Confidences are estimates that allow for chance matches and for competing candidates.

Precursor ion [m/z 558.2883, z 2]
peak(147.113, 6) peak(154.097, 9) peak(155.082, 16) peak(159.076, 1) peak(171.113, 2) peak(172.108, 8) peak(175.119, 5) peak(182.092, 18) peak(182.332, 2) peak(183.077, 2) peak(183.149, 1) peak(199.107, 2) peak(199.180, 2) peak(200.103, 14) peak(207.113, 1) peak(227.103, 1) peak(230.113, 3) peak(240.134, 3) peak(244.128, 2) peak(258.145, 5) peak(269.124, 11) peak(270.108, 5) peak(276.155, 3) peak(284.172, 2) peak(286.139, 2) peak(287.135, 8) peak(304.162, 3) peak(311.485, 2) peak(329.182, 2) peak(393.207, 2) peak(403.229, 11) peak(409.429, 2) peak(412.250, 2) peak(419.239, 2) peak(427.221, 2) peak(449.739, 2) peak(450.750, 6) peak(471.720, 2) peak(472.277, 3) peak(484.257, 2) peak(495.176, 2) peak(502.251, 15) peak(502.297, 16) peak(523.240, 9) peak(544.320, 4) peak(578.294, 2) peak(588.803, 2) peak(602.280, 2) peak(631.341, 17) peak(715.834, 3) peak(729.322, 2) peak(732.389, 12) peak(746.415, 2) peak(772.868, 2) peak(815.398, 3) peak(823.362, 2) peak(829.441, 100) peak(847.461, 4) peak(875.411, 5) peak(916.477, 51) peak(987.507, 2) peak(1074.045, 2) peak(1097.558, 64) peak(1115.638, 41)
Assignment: QASPTEVVER (confidence 0.99)
Theoretical neutral mass: 1114.5619 Da | Bond coverage: 9 of 9 | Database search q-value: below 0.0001 | Taxon: Mus musculus | Precursor neutral mass: 1114.562 Da | Residues the ladder does not order: none
Peak annotations:
  159.076 int(AS)
  171.113 int(PT-CO)
  172.108 a(2)
  175.119 y(1)
  182.092 b(2)-H2O
  183.077 b(2)-NH3
  199.107 int(PT)
  200.103 b(2)
  269.124 b(3)-H2O
  270.108 b(3)-NH3
  286.139 int(SPT)
  287.135 b(3)
  304.162 y(2)
  403.229 y(3)
  427.221 int(PTEV)
  449.739 y(8)-H2O^2
  502.297 y(4)
  631.341 y(5)
  732.389 y(6)
  829.441 y(7)
  916.477 y(8)
  987.507 y(9)

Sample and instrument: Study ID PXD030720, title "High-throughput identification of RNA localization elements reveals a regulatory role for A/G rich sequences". Sample source (organism): Mus musculus. Conditions of this sample: material: RNA pull-down eluate from differentiated neuronal cell lysate; extract: desthiobiotinylated RNA affinity purification. Digestion: trypsin. Acquisition was done on Q Exactive HF. Fragment m/z values are singly charged equivalents where a charge could be assigned, and as recorded otherwise.